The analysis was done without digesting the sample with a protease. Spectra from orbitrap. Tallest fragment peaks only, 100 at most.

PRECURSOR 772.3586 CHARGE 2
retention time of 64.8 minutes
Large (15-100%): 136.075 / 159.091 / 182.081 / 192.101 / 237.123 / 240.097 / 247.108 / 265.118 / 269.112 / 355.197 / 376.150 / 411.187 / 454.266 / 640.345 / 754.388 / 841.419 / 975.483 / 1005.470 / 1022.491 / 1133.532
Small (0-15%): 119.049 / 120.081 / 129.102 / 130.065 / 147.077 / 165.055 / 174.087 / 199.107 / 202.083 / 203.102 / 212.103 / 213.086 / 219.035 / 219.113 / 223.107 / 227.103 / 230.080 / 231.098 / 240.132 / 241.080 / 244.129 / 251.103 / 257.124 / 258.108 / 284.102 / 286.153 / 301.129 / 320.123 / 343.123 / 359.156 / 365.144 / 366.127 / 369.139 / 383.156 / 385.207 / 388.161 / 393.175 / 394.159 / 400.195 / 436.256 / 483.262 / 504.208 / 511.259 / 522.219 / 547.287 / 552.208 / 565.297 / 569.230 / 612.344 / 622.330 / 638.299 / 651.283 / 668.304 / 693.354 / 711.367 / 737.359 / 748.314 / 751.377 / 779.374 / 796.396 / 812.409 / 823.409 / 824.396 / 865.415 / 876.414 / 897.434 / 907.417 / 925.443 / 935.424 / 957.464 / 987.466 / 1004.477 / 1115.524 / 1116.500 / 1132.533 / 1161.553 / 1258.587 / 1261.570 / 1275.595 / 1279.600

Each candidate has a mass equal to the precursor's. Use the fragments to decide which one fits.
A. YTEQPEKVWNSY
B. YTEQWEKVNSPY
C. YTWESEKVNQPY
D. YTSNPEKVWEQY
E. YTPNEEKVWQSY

A - YTEQPEKVWNSY. Matched b and y ions: 18 for A, 6 for B, 3 for C, 3 for D and 6 for E.

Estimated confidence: high, 99%
What each peak is: y8 (1022.491); imm(Y) (136.075); a2 (237.123); b2-18 (247.108); PEKV internal (454.266); b3-18 (376.150); b2 (265.118); PEK internal (355.197); y2 (269.112); y8-17 (1005.470); EQ-18 internal (240.097); PEKVW internal (640.345); b8 (975.483); PEKVWN internal (754.388); y1 (182.081); y9-17 (1133.532); imm(W) (159.091); EQ internal (258.108); NS internal (202.083); y6 (796.396); b4 (522.219); TEQ internal (359.156); y9-18 (1132.533); PE internal (227.103); b8-18 (957.464); TE internal (231.098); b3 (394.159); WN internal (301.129); b4-18 (504.208); b9 (1161.553); NS-28 internal (174.087); y3-18 (365.144); y4-17 (552.208); y8-18 (1004.477); y3-17 (366.127); y2-18 (251.103); y3 (383.156); TE-18 internal (213.086); y4 (569.230); VW internal (286.153); b10 (1275.595); TE-28 internal (203.102); b7 (876.414); WNS internal (388.161); y6-17 (779.374); y5-17 (651.283); PE-28 internal (199.107); b10(2+) (638.299); y10-18 (1261.570); VWN internal (400.195); b6 (748.314); y10 (1279.600); y7 (925.443); y5 (668.304); b10-17 (1258.587)